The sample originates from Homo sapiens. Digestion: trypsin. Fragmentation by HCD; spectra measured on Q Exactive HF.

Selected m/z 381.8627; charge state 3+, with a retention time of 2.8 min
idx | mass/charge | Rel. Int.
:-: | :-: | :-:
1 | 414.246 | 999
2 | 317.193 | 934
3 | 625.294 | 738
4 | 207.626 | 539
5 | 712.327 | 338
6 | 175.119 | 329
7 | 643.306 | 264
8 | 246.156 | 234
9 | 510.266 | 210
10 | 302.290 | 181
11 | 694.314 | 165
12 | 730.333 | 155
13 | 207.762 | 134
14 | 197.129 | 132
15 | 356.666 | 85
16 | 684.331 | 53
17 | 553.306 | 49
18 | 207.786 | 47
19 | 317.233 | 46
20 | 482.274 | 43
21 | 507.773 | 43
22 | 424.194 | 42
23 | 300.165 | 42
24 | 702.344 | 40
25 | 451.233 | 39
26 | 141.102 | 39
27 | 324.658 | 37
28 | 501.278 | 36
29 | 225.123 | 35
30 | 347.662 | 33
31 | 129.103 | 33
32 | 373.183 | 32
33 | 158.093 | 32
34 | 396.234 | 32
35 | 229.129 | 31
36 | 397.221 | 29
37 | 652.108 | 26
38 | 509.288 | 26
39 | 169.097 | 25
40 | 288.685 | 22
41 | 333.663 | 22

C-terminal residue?
Arginine, R.

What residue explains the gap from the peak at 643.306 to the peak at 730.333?
Observed difference: 87.027. Matching residue: serine (S). Residue mass: 87.032.

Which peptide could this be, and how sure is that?
- ELREDSPAAR [99%]

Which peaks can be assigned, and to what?
141.102: int. PA-28 | 158.093: y1-17 | 169.097: int. PA | 175.119: y1 | 207.626: y4^2 | 225.123: b2-18 | 229.129: y2-17 | 246.156: y2 | 300.165: y3-17 | 317.193: y3 | 356.666: b6-18^2 | 396.234: y4-18 | 397.221: y4-17 | 414.246: y4 | 451.233: y8^2 | 501.278: y5 | 507.773: y9^2 | 510.266: b4-18 | 625.294: b5-18 | 643.306: b5 | 702.344: a6 | 712.327: b6-18 | 730.333: b6

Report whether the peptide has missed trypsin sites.
Yes: after R3 (1 in all).

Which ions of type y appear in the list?
y1, y2, y3, y4, y5, y8 and y9.

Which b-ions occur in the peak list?
b5 and b6.

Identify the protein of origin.
Periaxin (PRX, Q9BXM0), residues 46 to 55.